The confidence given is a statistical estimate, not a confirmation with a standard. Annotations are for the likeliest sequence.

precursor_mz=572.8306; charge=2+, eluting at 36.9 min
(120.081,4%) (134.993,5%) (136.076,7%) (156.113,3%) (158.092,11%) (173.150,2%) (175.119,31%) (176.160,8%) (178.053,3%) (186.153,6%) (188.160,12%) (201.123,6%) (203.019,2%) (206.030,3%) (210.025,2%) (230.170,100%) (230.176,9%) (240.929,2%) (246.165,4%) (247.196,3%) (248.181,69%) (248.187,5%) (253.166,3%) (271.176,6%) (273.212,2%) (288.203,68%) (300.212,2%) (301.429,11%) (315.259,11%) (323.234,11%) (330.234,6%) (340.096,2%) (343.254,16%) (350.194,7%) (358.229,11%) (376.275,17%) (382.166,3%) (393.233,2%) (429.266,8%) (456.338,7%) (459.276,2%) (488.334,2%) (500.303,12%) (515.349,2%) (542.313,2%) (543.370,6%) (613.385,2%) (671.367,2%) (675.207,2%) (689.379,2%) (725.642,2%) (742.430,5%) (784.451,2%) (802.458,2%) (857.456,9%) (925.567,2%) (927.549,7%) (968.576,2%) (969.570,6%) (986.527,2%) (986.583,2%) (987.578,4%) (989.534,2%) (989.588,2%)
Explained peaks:
y1 +R	175.119
y2 +L	288.203
b1 +(+229.16)-Q	358.229
b2 +A	429.266
b3 +A	500.303
b4 +L	613.385
b5 +E	742.430
b6 +D	857.456
y1-NH3	158.092
y2-NH3	271.176
a1	330.234
whole tag	230.170
Match: (+229.16)-QAALEDLR, secure
Chemical formula: C46[13C]4H86N13[15N]O16
Calculated mass: 1143.6451 Da
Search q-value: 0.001
Taxon: Mus musculus

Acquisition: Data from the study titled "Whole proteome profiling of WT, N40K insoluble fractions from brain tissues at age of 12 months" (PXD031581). Source species: Mus musculus. Experimental condition: run type: fraction series; material: hippocampus; time: 12 months of age; extract: RIPA-insoluble fraction (8 M urea, 2% SDS); tmt mix: wild type and N40K transgenic; fraction: 29. Cleaved with trypsin. The measurements used Q Exactive HF as the mass spectrometer and HCD for fragmentation.